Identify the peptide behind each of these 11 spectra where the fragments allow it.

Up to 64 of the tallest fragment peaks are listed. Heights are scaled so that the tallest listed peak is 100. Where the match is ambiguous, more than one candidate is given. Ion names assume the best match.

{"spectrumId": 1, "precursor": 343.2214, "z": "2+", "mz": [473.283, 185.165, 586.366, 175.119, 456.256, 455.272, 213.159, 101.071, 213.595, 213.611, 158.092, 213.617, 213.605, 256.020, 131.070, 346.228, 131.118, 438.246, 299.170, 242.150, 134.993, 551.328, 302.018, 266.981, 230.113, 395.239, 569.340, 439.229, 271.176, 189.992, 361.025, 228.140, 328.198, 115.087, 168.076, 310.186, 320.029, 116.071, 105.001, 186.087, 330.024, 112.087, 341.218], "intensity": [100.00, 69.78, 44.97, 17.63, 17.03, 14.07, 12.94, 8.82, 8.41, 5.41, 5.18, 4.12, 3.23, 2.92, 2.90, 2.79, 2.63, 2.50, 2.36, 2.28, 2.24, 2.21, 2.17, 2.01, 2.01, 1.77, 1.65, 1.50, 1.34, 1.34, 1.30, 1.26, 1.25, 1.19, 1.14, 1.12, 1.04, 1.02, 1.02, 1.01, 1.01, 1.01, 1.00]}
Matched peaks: -
Leading candidate: none found
Measured neutral mass: 684.428 Da

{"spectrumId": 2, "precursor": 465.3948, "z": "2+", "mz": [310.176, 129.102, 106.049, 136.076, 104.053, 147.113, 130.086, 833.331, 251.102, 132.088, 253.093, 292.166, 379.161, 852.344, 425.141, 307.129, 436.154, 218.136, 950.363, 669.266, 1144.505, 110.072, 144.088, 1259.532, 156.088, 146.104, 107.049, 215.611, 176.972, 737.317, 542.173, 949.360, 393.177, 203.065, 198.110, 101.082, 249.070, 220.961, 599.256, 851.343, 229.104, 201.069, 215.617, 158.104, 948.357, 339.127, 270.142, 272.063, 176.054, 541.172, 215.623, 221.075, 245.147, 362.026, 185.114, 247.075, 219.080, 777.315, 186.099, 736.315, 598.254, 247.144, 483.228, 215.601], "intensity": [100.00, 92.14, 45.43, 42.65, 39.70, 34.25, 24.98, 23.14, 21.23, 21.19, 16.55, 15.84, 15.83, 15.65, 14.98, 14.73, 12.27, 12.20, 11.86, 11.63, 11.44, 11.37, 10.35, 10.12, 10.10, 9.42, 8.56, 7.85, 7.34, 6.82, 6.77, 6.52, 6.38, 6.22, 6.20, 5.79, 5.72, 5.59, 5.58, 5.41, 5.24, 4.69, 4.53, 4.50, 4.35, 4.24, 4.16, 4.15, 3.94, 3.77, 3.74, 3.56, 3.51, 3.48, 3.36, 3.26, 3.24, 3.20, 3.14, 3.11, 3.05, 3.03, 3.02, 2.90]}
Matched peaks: -
Leading candidate: not identified
Measured neutral mass: 928.775 Da

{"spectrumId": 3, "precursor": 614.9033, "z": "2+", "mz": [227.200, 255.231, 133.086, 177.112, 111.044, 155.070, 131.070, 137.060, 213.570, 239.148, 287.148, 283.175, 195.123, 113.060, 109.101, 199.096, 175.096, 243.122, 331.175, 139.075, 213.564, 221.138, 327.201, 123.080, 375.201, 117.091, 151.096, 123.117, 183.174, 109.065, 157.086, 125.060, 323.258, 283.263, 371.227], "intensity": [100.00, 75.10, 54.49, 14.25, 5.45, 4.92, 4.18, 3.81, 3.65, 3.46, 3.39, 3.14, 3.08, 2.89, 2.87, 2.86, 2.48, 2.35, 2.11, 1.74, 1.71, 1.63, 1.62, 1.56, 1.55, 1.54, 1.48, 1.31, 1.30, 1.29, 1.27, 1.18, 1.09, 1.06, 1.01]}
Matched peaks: -
Leading candidate: none found
Measured neutral mass: 1227.792 Da

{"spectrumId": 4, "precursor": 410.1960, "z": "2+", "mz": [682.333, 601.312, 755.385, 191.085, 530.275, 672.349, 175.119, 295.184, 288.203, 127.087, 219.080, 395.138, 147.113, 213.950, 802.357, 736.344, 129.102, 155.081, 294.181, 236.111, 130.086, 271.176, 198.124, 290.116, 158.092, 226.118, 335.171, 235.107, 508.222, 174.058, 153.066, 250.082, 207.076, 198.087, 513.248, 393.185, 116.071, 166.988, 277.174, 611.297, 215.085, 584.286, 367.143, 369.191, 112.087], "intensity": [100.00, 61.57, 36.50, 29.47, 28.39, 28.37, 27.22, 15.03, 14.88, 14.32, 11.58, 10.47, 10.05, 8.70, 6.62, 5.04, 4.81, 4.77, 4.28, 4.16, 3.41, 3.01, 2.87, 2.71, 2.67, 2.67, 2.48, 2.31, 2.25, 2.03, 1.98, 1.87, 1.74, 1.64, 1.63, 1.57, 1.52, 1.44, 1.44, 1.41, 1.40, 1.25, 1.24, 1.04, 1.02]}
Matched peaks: -
Leading candidate: no reliable match
Measured neutral mass: 818.377 Da

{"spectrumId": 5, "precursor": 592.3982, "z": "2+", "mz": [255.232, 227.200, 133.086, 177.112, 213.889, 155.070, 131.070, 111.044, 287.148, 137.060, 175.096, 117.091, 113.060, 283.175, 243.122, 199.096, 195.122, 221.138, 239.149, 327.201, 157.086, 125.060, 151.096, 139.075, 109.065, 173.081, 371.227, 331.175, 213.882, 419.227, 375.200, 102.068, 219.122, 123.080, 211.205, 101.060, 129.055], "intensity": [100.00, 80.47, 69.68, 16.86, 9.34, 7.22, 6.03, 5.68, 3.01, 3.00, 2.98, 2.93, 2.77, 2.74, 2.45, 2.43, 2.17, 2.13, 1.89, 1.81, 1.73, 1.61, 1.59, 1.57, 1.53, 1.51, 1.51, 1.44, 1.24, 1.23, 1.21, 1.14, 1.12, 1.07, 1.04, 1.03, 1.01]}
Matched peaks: -
Leading candidate: no reliable match
Measured neutral mass: 1182.782 Da

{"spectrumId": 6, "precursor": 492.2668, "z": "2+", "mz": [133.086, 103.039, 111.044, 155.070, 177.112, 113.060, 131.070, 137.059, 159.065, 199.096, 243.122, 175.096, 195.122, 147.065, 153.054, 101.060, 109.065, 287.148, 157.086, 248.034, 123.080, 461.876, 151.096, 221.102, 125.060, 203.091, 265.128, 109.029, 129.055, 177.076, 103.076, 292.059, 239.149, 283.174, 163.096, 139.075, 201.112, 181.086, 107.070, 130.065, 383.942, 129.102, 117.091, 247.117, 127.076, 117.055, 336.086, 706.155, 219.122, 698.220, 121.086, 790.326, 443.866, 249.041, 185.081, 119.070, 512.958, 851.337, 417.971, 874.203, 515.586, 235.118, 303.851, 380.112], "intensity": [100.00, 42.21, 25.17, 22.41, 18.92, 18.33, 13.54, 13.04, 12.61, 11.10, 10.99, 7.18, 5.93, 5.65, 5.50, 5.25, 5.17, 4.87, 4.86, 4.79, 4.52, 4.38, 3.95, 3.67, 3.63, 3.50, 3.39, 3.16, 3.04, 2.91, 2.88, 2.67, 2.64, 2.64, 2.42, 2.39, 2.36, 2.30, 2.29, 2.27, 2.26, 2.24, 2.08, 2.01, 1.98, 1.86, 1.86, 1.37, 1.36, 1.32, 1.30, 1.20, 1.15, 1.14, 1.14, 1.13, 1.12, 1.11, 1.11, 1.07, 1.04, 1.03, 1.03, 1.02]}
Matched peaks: -
Leading candidate: unknown
Measured neutral mass: 982.519 Da

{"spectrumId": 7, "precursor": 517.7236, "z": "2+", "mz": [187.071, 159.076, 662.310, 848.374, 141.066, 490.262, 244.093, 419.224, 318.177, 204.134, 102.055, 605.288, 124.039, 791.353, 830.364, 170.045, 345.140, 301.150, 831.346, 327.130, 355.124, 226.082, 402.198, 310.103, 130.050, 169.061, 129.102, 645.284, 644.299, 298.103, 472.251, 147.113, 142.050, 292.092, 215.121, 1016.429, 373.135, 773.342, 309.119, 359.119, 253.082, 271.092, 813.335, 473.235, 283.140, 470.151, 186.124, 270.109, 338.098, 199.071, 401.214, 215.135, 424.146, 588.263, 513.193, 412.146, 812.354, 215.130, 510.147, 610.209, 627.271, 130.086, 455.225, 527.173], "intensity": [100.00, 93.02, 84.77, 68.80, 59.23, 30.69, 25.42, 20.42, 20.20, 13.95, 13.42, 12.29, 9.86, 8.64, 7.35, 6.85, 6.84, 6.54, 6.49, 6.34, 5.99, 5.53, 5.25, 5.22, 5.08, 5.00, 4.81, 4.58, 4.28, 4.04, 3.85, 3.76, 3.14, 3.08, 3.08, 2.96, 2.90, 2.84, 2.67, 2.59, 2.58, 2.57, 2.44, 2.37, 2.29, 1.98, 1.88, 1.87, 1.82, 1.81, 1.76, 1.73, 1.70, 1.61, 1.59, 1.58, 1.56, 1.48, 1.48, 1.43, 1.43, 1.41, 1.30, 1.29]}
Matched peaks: -
Leading candidate: none found
Measured neutral mass: 1033.433 Da

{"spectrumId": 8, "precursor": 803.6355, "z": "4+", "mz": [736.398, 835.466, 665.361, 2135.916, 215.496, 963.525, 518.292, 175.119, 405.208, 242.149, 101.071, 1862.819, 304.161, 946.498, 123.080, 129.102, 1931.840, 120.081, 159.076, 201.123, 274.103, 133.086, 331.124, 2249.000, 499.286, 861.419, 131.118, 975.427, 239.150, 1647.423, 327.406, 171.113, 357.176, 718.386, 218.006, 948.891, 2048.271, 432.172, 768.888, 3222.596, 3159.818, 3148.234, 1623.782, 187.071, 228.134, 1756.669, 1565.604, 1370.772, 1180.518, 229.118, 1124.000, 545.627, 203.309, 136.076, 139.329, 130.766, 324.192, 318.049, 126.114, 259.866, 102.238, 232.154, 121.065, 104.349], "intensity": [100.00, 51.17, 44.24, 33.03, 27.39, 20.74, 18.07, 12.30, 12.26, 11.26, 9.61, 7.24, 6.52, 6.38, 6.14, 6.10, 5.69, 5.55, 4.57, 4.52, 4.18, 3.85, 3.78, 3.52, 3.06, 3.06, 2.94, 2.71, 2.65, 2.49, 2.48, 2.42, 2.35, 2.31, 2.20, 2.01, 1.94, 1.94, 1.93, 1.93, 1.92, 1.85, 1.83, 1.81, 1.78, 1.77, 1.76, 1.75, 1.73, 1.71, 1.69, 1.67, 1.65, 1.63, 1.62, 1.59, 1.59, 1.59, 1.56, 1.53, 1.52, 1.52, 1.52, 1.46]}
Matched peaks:
y6+: 736.398
y7+: 835.466
y5+: 665.361
b19+: 2135.916
y8+: 963.525
y4+: 518.292
y1+: 175.119
y3+: 405.208
int(LQ): 242.149
immonium Q: 101.071
b16+: 1862.819
y2+: 304.161
y8-NH3+: 946.498
b17-H2O+: 1931.840
b2-H2O++: 120.081
int(TG): 159.076
int(DL-CO): 201.123
int(DTG): 274.103
int(GSAD): 331.124
b20+: 2249.000
b4+: 499.286
b17++: 975.427
b2-H2O+: 239.150
int(VA): 171.113
int(DLQ): 357.176
y6-H2O+: 718.386
int(AD): 187.071
int(QV): 228.134
b21-NH3++: 1180.518
int(DL): 229.118
immonium Y: 136.076
Leading candidate: KQELMTEYQAHETDTGSADLQVAFLTER (prob. 0.90)
Formula: C137H215N37O50S
Calculated mass: 3210.5139 Da
Precursor mass error: -0.3 ppm
Explained intensity: 80%
Bond coverage: 12 of 27
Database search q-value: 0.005
Measured neutral mass: 3210.513 Da

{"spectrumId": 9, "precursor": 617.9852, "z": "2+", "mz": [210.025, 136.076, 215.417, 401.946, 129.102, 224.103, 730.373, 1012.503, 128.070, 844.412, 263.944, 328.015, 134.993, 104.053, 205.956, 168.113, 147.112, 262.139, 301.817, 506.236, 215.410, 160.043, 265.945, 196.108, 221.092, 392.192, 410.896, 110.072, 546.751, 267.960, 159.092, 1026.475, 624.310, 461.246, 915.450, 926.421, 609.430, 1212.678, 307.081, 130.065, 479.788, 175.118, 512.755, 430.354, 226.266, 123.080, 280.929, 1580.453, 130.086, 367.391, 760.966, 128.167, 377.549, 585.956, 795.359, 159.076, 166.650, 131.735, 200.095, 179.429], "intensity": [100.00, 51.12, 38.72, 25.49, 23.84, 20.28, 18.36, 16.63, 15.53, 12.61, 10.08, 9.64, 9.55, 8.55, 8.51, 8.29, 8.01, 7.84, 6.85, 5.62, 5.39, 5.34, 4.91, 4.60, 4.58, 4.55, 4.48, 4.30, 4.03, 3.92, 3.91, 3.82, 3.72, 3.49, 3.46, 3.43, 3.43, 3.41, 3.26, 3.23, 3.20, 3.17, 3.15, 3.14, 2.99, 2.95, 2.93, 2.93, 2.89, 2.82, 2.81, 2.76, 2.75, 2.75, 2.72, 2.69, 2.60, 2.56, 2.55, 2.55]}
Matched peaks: -
Leading candidate: unidentified
Measured neutral mass: 1233.956 Da

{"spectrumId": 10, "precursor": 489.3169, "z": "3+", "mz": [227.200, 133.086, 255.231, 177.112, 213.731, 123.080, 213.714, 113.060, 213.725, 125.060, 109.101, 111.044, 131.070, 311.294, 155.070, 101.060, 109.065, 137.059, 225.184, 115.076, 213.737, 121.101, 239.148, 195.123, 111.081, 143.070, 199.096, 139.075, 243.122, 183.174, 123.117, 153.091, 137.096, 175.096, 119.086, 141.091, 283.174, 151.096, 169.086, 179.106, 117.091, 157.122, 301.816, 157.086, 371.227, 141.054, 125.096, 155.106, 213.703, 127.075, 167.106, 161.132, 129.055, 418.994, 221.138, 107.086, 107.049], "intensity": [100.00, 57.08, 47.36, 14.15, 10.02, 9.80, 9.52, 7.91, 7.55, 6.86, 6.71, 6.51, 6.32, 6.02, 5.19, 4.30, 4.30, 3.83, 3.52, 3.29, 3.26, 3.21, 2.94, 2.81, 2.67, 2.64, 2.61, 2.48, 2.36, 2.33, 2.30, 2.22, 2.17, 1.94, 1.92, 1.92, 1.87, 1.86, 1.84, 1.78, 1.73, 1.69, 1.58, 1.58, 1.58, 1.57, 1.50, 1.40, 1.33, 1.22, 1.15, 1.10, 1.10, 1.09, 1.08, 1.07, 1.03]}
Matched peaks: -
Leading candidate: not identified
Measured neutral mass: 1464.929 Da

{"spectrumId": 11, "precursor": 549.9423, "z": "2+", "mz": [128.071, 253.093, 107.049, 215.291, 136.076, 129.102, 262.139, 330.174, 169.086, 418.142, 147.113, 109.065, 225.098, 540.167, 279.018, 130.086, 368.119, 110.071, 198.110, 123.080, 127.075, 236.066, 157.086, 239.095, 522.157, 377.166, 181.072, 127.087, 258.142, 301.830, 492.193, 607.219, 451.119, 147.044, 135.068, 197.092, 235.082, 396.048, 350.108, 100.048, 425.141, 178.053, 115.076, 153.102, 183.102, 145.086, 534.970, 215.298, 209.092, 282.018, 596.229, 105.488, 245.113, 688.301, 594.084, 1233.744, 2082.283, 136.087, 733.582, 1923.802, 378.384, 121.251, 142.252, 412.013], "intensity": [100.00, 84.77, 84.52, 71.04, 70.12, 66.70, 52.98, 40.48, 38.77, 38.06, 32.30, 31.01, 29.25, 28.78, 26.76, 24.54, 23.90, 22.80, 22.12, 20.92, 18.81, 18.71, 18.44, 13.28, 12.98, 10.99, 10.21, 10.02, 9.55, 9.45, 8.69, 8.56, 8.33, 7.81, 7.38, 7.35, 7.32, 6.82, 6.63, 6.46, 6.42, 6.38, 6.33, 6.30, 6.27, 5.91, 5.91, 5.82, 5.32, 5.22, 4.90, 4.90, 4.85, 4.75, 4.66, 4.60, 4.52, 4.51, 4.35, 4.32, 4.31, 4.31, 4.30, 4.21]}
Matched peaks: -
Leading candidate: not identified
Measured neutral mass: 1097.870 Da

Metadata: The sample under study is from Synechocystis sp. PCC 6803. The study combined ribosome profiling and deep proteomics to identify nested genes in the cyanobacterium Synechocystis sp. PCC 6803. FLAG-tagged proteins, including nested-gene products and their host-gene products, with sfGFP-FLAG as control, were expressed from a rhamnose-inducible plasmid and subjected to anti-FLAG co-immunoprecipitation in triplicate. Digested with trypsin. Analysis was carried out on Q Exactive HF. Note that fragments of known charge are reported as if singly charged.